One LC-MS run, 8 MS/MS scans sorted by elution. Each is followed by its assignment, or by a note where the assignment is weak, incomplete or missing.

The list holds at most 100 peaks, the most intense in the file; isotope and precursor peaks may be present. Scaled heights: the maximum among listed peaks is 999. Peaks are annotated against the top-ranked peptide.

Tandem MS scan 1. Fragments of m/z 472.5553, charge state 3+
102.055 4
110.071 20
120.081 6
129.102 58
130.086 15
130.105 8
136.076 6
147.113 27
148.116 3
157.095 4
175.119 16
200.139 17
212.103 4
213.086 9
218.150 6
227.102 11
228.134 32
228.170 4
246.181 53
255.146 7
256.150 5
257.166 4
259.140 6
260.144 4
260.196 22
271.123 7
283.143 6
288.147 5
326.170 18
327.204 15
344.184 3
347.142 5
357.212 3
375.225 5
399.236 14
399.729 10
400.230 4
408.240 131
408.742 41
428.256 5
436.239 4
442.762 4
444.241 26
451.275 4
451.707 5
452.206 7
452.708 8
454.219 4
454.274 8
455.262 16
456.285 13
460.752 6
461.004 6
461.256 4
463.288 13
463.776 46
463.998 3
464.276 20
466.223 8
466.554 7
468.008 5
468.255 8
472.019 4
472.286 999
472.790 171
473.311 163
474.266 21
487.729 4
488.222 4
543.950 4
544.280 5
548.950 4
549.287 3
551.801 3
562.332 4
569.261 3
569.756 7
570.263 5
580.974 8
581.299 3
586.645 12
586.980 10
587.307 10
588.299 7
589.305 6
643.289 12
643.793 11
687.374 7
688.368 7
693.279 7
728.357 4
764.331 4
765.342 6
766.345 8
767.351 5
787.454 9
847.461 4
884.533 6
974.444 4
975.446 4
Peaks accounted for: none
Peptide: no peptide assigned

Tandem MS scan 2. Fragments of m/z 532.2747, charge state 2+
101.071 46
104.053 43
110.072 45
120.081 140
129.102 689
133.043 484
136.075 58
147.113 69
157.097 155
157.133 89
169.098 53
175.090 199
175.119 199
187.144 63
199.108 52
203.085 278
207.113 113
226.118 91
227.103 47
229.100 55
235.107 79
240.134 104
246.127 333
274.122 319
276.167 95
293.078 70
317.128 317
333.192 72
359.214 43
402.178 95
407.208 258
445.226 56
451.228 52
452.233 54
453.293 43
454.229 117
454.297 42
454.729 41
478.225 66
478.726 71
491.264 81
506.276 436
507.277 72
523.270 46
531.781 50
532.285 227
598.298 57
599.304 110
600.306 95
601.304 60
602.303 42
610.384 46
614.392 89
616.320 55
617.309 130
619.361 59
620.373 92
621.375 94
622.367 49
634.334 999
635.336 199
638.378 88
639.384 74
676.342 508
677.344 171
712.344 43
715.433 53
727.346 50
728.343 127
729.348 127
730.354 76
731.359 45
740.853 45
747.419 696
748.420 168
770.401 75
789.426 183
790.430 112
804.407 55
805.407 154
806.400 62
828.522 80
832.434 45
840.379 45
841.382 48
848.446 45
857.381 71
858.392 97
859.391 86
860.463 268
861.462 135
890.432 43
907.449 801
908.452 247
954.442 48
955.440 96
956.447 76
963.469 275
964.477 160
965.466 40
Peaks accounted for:
147.113,y1 +K
333.192,y2 +W
491.264,y4 +GT
676.342,y6 +GQ
789.426,y7 +L
860.463,y8 +A
963.469,y9 +C
203.085,b2 +VC
274.122,b3 +A
129.102,y1-H2O
712.344,b8-H2O
175.090,a2
246.127,a3
101.071,Imm-Q
677.344,y6 iso1
790.430,y7 iso1
861.462,y8 iso1
964.477,y9 iso1
Peptide: VCALGQGTWK picked at isotope +1
Chance of being right: 99%
Other candidates: none
PTMs: none
Molecular formula: C47H75N13O13S
Monoisotopic mass: 1061.5328 Da
Matched intensity: 28%
Bond coverage: 7 of 9
Protein's organism: Akkermansia muciniphila
Stretches of unproven order: G5-Q6, G7-T8

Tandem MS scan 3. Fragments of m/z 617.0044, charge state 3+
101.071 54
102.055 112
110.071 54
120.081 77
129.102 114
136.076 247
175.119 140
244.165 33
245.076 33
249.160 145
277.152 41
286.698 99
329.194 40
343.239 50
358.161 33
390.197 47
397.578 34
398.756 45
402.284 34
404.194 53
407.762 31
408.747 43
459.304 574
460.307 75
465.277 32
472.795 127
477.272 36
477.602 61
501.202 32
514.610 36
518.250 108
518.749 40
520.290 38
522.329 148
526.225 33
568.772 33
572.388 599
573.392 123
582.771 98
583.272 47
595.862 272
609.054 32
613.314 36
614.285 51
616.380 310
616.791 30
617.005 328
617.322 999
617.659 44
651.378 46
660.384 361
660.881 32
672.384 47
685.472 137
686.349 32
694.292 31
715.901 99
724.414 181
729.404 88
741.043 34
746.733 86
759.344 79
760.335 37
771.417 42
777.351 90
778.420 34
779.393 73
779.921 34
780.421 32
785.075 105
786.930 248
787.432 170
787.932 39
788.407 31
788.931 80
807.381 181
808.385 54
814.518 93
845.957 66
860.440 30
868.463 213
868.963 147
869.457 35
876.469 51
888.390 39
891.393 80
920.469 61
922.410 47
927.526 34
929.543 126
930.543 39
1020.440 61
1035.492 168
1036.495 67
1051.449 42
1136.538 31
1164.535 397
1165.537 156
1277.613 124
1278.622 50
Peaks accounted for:
175.119,y1 +R
402.284,y3 +KV
459.304,y4 +G
572.388,y5 +L
286.698,y5²⁺
685.472,y6 +I
343.239,y6²⁺
814.518,y7 +E
407.762,y7²⁺
929.543,y8 +D
465.277,y8²⁺
786.930,y13²⁺
868.463,y14²⁺ +Y
277.152,b2 +LY
807.381,b6
404.194,b6²⁺
920.469,b7 +I
1035.492,b8 +D
518.250,b8²⁺
1164.535,b9 +E
582.771,b9²⁺
1277.613,b10 +I
788.407,b13²⁺ +LGK
398.756,y7-H2O²⁺
778.420,y13-NH3²⁺
249.160,a2
1136.538,a9
617.005,precursor³⁺
245.076,DE internal
358.161,EID internal
102.055,Imm-E
136.076,Imm-Y
460.307,y4 iso1
518.749,b8²⁺ iso1
573.392,y5 iso1
583.272,b9²⁺ iso1
787.432,y13²⁺ iso1
787.932,y13²⁺ iso2
808.385,b6 iso1
868.963,y14²⁺ iso1
930.543,y8 iso1
1036.495,b8 iso1
1165.537,b9 iso1
1278.622,b10 iso1
Peptide: LYC(pam)RAEIDEILGKVR
Chance of being right: 70%
Other candidates: other (30%)

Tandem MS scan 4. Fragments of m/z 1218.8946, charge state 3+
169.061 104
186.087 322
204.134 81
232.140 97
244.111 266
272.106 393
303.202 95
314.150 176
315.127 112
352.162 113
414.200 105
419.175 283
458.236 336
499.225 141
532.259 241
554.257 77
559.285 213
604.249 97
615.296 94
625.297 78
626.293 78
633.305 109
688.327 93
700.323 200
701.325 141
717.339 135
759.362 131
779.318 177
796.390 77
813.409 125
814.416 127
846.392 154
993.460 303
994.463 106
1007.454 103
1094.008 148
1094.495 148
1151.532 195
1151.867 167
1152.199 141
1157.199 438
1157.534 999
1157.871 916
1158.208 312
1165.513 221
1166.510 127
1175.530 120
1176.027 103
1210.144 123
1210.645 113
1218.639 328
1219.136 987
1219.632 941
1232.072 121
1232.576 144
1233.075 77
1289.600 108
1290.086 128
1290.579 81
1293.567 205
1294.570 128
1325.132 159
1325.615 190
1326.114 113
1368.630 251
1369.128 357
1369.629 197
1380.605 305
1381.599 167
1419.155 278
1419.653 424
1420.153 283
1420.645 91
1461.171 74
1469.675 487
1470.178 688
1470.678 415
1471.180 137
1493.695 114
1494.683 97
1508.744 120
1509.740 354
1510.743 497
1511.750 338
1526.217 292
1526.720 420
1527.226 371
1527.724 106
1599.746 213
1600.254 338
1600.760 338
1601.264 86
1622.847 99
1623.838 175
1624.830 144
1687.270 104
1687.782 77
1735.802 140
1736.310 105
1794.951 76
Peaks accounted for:
232.140,y2 +GR
458.236,y4 +PE
559.285,y5 +T
688.327,y6 +E
759.362,y7 +A
846.392,y8 +S
993.460,y9 +F
1165.513,y11 +GD
1293.567,y13 +GA
1380.605,y14 +S
1493.695,y15 +L
1094.008,y21²⁺
1175.530,y22²⁺ +Y
1232.072,y23²⁺ +L
1289.600,y24²⁺ +D
1325.132,y25²⁺ +A
1368.630,y26²⁺ +S
1419.155,y27²⁺ +T
1469.675,y28²⁺ +T
1526.217,y29²⁺ +L
1599.746,y30²⁺ +F
1157.199,y32³⁺ +PC(pam)
186.087,b2 +AN
604.249,b5 +PC(pam)F
717.339,b6 +L
169.061,b2-NH3
700.323,b6-NH3
244.111,PC(pam)-CO internal
272.106,PC(pam) internal
419.175,PC(pam)F internal
532.259,PC(pam)FL internal
633.305,PC(pam)FLT internal
701.325,b6-NH3 iso1
994.463,y9 iso1
1157.534,y32³⁺ iso1
1157.871,y32³⁺ iso2
1158.208,y32³⁺ iso3
1166.510,y11 iso1
1176.027,y22²⁺ iso1
1232.576,y23²⁺ iso1
1233.075,y23²⁺ iso2
1294.570,y13 iso1
1369.128,y26²⁺ iso1
1369.629,y26²⁺ iso2
1381.599,y14 iso1
1419.653,y27²⁺ iso1
1420.153,y27²⁺ iso2
1420.645,y27²⁺ iso3
1470.178,y28²⁺ iso1
1470.678,y28²⁺ iso2
1471.180,y28²⁺ iso3
1526.720,y29²⁺ iso1
1527.226,y29²⁺ iso2
1527.724,y29²⁺ iso3
1600.254,y30²⁺ iso1
1600.760,y30²⁺ iso2
1601.264,y30²⁺ iso3
Peptide: ANPC(pam)FLTTSADLYSSNKNYLSGAGDFSAETPEGR
Chance of being right: 90%
Other candidates: none
PTMs: propionamide on C4
Molecular formula: C157H236N42O57S
Monoisotopic mass: 3653.6580 Da
Precursor error: +1.1 ppm
Matched intensity: 65%
Bond coverage: 22 of 33
Protein's organism: Akkermansia muciniphila
Stretches of unproven order: A1-N2, P3-C4, S14-Y19, G22-A23, G24-D25, P31-E32, G33-R34

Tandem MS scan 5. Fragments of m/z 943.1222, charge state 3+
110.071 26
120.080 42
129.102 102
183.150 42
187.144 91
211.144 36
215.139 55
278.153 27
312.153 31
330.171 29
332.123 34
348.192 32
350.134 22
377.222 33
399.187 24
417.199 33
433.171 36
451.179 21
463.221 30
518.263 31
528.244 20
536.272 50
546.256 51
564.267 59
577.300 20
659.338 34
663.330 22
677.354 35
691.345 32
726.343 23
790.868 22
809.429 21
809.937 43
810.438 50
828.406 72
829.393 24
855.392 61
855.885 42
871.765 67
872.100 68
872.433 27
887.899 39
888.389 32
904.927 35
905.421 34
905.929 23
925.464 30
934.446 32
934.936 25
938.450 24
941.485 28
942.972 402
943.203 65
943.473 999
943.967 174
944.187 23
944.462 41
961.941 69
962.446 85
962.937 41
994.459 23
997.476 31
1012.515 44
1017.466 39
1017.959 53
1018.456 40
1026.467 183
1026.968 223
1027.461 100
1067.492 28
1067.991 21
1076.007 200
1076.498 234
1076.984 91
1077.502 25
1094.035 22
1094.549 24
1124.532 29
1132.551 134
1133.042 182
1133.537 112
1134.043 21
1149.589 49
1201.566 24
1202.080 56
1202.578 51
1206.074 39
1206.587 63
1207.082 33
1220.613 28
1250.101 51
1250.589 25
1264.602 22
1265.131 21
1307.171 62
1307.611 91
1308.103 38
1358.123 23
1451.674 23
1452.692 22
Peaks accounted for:
278.153,y2 +MK
377.222,y3 +V
577.300,y5 +AE
691.345,y6 +N
828.406,y7 +H
941.485,y8 +I
1012.515,y9 +A
1149.589,y10 +H
1220.613,y11 +A
1451.674,y13 +GC(pam)
726.343,y13²⁺
790.868,y14²⁺ +E
855.392,y15²⁺ +E
904.927,y16²⁺ +V
961.941,y17²⁺ +N
1026.467,y18²⁺ +E
1076.007,y19²⁺ +V
1132.551,y20²⁺ +L
1206.074,y21²⁺ +F
905.421,y24³⁺ +TDS
215.139,b2 +LT
330.171,b3 +D
417.199,b4 +S
564.267,b5 +F
677.354,b6 +L
129.102,y1-H2O
1017.466,y18-H2O²⁺
1017.959,y18-NH3²⁺
1067.492,y19-NH3²⁺
312.153,b3-H2O
399.187,b4-H2O
546.256,b5-H2O
659.338,b6-H2O
187.144,a2
536.272,a5
332.123,DSF-H2O internal
348.192,SFL internal
350.134,DSF internal
451.179,TDSF internal
463.221,DSFL internal
110.071,Imm-H
120.080,Imm-F
962.446,y17²⁺ iso1
1018.456,y18-NH3²⁺ iso1
1026.968,y18²⁺ iso1
1067.991,y19-NH3²⁺ iso1
Peptide: LTDSFLVENVEEGC(pam)AHAIHNAEVMK
Chance of being right: 35%
Other candidates: LTDSFLVENVEEGC(pam)AHALHNAEVMK (35%); other (30%)

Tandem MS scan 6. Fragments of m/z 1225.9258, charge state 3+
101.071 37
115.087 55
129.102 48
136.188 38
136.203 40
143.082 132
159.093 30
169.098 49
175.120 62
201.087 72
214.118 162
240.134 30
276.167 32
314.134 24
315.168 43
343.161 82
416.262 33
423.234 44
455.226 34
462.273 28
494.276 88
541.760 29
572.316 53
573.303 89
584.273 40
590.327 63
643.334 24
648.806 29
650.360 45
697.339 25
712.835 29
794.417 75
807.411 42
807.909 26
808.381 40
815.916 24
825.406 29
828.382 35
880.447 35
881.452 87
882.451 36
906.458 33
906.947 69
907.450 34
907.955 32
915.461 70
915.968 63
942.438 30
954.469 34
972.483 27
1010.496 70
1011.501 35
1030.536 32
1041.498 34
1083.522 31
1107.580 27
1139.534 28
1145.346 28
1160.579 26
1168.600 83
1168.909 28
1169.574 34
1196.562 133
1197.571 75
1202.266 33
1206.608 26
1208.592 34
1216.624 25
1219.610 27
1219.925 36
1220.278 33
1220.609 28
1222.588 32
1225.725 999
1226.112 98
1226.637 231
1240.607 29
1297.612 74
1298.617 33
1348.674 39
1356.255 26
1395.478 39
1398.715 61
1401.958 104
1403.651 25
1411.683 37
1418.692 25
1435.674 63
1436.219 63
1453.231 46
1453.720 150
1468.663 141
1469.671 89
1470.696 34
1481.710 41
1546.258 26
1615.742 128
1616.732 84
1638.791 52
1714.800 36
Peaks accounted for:
175.120,y1 +R
276.167,y2 +T
423.234,y3 +F
494.276,y4 +A
650.360,y6 +GV
794.417,y8 +GS
881.452,y9 +S
1010.496,y10 +E
1139.534,y11 +E
1196.562,y12 +G
1297.612,y13 +T
1468.663,y15 +GN
1615.742,y16 +F
808.381,y16²⁺
1714.800,y17 +V
590.327,b5
815.916,b15²⁺
915.461,b17²⁺ +QA
1030.536,b19²⁺ +MV
240.134,b2-NH3
572.316,b5-H2O
573.303,b5-NH3
807.411,b15-NH3²⁺
906.458,b17-H2O²⁺
906.947,b17-NH3²⁺
972.483,b18-NH3²⁺
101.071,a1
1219.610,precursor-H2O³⁺
1219.925,precursor-NH3³⁺
314.134,PSE internal
315.168,SGVA internal
462.273,KYGI internal
159.093,Imm-W
807.909,b15-NH3²⁺ iso1
882.451,y9 iso1
907.450,b17-NH3²⁺ iso1
907.955,b17-NH3²⁺ iso2
915.968,b17²⁺ iso1
1011.501,y10 iso1
1197.571,y12 iso1
1298.617,y13 iso1
1469.671,y15 iso1
1616.732,y16 iso1
Peptide: QKYGIPSEWGTAVNVQAMVFGNTGEESGSGVAFTR picked at isotope +1
Chance of being right: 98%
Other candidates: none
PTMs: none
Molecular formula: C161H244N44O53S
Monoisotopic mass: 3673.7471 Da
Matched intensity: 38%
Bond coverage: 17 of 34
Protein's organism: Akkermansia muciniphila
Stretches of unproven order: Q1-I5, P6-V15, Q16-A17, G21-N22, G28-S29, G30-V31

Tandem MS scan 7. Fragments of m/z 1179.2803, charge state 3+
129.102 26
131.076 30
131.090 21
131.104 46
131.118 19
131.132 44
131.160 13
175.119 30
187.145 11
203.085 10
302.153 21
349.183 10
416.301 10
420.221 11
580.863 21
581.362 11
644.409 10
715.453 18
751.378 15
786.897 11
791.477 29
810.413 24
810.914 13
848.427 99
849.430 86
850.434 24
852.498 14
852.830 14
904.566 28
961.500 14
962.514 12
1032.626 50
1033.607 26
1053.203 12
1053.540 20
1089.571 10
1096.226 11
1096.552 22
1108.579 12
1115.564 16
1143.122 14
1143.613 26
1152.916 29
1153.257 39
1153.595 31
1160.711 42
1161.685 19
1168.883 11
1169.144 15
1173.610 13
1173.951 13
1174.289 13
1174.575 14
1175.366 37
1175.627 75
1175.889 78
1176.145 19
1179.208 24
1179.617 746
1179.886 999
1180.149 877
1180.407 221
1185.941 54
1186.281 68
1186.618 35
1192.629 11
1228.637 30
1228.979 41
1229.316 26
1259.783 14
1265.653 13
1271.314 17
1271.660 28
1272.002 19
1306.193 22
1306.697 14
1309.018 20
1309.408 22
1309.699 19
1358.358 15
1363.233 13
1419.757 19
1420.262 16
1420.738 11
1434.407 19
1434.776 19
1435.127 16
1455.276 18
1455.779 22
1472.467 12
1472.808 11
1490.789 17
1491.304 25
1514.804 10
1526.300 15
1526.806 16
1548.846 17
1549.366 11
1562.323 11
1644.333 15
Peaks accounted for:
175.119,y1 +R
349.183,y3 +SS
420.221,y4 +A
751.378,y7 +PYA
848.427,y8 +P
961.500,y9 +L
1089.571,y10 +Q
849.430,y8 iso1
850.434,y8 iso2
Peptide: ANALWEKAAASSGTAAALLYGEGLQQLPPYAASSR picked at isotope +2
Chance of being right: 80%
Other candidates: ANALWEKAAASSGTAAALLYGEGLQ(deam)QLPPYAASSR picked at isotope +1 (5%)
Protein's organism: Akkermansia muciniphila

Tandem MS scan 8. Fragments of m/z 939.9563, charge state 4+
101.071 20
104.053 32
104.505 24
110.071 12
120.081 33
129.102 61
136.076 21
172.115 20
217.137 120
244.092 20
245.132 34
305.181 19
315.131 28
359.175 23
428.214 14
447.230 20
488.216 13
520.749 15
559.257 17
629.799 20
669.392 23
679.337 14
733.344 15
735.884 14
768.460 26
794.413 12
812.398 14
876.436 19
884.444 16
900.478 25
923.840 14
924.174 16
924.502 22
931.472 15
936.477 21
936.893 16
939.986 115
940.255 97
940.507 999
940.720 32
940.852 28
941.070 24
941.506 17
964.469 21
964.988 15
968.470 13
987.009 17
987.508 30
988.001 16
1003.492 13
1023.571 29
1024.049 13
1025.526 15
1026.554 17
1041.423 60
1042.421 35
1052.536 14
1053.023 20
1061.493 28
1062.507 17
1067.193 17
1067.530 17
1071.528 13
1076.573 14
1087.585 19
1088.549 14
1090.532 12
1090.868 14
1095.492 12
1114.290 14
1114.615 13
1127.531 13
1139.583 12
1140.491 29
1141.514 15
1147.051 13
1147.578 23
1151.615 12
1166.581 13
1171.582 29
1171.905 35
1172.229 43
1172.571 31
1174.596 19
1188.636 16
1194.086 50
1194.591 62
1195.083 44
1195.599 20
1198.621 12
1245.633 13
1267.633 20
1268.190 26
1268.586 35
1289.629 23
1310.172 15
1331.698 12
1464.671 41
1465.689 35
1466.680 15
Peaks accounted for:
447.230,y4
1464.671,y14
987.009,y19²⁺
1052.536,y20²⁺ +M
1194.086,y23²⁺ +PAD
1267.633,y24²⁺ +F
1171.582,y32³⁺
245.132,b2 +MI
359.175,b3 +N
488.216,b4 +E
559.257,b5 +A
1095.492,b9
1090.532,b19²⁺
1053.023,b18-H2O²⁺
217.137,a2
315.131,NEA internal
428.214,INEA internal
101.071,Imm-Q
104.053,Imm-M
120.081,Imm-F
136.076,Imm-Y
987.508,y19²⁺ iso1
988.001,y19²⁺ iso2
1194.591,y23²⁺ iso1
1195.083,y23²⁺ iso2
Peptide: MINEALEYMKFPADMPLKGLP(ox)VQVCFVGS(-h2o)CTNGR
Chance of being right: 40%
Other candidates: other (60%)

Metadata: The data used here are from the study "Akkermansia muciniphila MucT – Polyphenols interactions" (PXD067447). Species: Akkermansia muciniphila ATCC BAA-835. Recorded for this sample: strain: MucT (ATCC BAA-835); material: cells; medium: basal medium; treatment: vehicle control; time: 12 h. Protease for the digest: trypsin. How were the spectra acquired? On Orbitrap Exploris 480, using HCD.